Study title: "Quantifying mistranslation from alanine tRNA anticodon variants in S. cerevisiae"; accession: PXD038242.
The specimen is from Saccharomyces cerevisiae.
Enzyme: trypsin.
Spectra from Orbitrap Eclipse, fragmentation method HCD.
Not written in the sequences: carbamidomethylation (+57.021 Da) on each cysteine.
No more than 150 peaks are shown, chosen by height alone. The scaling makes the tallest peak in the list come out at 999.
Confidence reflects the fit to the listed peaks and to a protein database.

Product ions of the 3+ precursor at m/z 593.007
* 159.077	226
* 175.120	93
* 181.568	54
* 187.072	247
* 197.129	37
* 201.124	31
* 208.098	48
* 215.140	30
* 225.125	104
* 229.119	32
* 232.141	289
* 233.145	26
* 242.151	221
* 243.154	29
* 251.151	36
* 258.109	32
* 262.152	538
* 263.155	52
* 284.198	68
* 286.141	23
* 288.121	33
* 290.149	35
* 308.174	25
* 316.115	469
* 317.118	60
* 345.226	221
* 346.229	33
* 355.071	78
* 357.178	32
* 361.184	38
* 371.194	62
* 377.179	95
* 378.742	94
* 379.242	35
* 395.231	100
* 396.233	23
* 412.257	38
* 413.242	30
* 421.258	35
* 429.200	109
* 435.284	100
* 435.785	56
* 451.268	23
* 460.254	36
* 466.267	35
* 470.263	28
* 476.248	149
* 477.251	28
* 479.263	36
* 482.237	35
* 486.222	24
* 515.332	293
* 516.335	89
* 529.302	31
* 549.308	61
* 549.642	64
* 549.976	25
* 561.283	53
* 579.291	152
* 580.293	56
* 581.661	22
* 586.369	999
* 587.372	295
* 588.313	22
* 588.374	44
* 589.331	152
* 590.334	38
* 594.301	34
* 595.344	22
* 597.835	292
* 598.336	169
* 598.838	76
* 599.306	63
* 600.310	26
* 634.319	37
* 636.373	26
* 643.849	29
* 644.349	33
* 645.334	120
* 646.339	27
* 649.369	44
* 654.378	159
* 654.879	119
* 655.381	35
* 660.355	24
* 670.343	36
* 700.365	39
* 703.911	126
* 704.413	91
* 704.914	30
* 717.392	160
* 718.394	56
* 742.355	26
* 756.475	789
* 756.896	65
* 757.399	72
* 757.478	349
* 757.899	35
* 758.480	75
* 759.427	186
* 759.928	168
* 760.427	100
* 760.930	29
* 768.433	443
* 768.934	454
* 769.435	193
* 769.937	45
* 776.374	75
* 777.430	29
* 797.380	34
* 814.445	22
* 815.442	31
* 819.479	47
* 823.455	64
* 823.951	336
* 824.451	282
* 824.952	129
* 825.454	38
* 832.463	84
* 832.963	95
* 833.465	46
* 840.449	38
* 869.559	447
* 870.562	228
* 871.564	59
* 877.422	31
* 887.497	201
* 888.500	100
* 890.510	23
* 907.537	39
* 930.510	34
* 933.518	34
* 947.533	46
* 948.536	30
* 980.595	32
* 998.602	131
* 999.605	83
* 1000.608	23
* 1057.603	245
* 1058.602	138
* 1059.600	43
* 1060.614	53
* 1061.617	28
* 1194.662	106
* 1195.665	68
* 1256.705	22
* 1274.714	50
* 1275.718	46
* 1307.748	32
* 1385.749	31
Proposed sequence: LQEVLHK[Acetyl]K[Acetyl]QIVDSR
Confidence: probable
Other contenders: none
PTMs: acetylation on K7 and acetylation on K8; Formula: C78H133N23O24; Matched intensity: 44%; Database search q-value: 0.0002; Species: Saccharomyces cerevisiae; Order not shown by the fragments: none
Ion assignments: y1 = 175.12, y2 = 262.15, y3 = 377.18, y4 = 476.25, y5 = 589.33, y6 = 717.39, y7 = 887.50, y8 = 1057.60, y8(2+) = 529.30, y9 = 1194.66, y9(2+) = 597.84, y10 = 1307.75, y10(2+) = 654.38, y11(2+) = 703.91, y12(2+) = 768.43, y13(2+) = 832.46, b2 = 242.15, b3 = 371.19, b4 = 470.26, b7 = 890.51, b8 = 1060.61, y6-NH3 = 700.37, y12-H2O(2+) = 759.43, y13-H2O(2+) = 823.46, y13-NH3(2+) = 823.95, b2-NH3 = 225.13, QEV internal = 357.18, K[Acetyl]QI internal = 412.26, LHK[Acetyl] internal = 421.26, EVLH internal = 479.26, b2 13C = 243.15, y2 13C = 263.16, y4 13C = 477.25, y5 13C = 590.33, y9(2+) 13C = 598.34, y9(2+) 13C2 = 598.84, y10(2+) 13C = 654.88, y10(2+) 13C2 = 655.38, y11(2+) 13C = 704.41, y11(2+) 13C2 = 704.91, y6 13C = 718.39, y12-H2O(2+) 13C = 759.93, y12-H2O(2+) 13C2 = 760.43, y12-H2O(2+) 13C3 = 760.93, y12(2+) 13C = 768.93, y12(2+) 13C2 = 769.44, y12(2+) 13C3 = 769.94, y13-NH3(2+) 13C = 824.45, y13-NH3(2+) 13C2 = 824.95, y13-NH3(2+) 13C3 = 825.45, y13(2+) 13C = 832.96, y13(2+) 13C2 = 833.47, y7 13C = 888.50, y8 13C = 1058.60, y8 13C2 = 1059.60, b8 13C = 1061.62, y9 13C = 1195.67